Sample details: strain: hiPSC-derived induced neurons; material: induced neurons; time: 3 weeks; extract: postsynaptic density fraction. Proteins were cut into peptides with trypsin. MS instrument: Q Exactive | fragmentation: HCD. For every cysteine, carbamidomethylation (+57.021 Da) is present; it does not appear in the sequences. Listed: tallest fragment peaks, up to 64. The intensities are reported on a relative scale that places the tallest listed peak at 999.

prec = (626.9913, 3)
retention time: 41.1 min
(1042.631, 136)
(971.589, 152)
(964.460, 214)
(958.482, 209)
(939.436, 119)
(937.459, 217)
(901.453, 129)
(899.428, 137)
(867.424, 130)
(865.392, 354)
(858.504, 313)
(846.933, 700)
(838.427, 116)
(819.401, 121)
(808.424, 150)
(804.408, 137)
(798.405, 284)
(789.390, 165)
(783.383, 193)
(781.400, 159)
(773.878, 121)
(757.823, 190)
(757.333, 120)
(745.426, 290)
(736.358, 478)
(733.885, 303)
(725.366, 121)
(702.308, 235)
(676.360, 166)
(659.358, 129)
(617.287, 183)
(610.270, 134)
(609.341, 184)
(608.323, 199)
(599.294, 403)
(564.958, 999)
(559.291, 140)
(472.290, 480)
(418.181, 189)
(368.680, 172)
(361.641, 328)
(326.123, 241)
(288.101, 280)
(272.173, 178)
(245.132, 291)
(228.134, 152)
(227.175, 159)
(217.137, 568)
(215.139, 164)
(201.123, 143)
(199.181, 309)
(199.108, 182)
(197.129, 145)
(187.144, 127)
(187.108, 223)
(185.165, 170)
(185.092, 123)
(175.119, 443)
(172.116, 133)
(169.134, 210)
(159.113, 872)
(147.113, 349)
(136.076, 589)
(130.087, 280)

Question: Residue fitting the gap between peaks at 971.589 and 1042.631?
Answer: Delta = 71.042; match: alanine (A) (residue mass 71.037).

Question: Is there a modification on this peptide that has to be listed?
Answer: None to report.

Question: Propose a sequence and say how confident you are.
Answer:
1) SVPEDDGHALLAERIEK - 0.99

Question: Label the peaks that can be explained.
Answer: y(1)+ +K = 147.113, y(6)+ = 745.426, y(7)+ +L = 858.504, y(8)+ +L = 971.589, y(9)+ +A = 1042.631, y(13)++ = 733.885, y(14)++ +E = 798.405, y(15)++ +P = 846.933, y(15)+++ = 564.958, b(2)+ +SV = 187.108, y(1)-NH3+ = 130.087, y(13)-NH3++ = 725.366, y(15)-NH3++ = 838.427, a(2)+ = 159.113